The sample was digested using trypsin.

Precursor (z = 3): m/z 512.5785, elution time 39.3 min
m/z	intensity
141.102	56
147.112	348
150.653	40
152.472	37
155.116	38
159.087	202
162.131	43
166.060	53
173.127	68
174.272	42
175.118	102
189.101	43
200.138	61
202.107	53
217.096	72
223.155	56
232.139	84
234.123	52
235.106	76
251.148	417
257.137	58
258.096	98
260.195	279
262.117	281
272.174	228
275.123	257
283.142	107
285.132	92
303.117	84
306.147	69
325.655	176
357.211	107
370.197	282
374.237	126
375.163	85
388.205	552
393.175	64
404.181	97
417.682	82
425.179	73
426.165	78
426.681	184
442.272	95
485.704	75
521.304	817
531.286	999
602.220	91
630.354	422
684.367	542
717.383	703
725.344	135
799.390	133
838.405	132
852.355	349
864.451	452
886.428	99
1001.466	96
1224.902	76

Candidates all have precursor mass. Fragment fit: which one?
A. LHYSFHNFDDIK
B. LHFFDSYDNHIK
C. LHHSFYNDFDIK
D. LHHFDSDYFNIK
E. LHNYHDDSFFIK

D, LHHFDSDYFNIK. b and y ions with a match: 3 for A, 3 for B, 4 for C, 13 for D and 3 for E.

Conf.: 0.99
Fragment annotation:
y1	147.112
a2	223.155
internal FN-28	234.123
b2	251.148
internal HF-28	257.137
y2	260.195
internal FN	262.117
internal HH	275.123
internal HF	285.132
b5(2+)	325.655
y3-17	357.211
b3-18	370.197
y3	374.237
b3	388.205
b7-18(2+)	417.682
internal YFN	425.179
internal DYF	426.165
b7(2+)	426.681
y4	521.304
y5	684.367
y6	799.390
b7	852.355
y7	886.428
y8	1001.466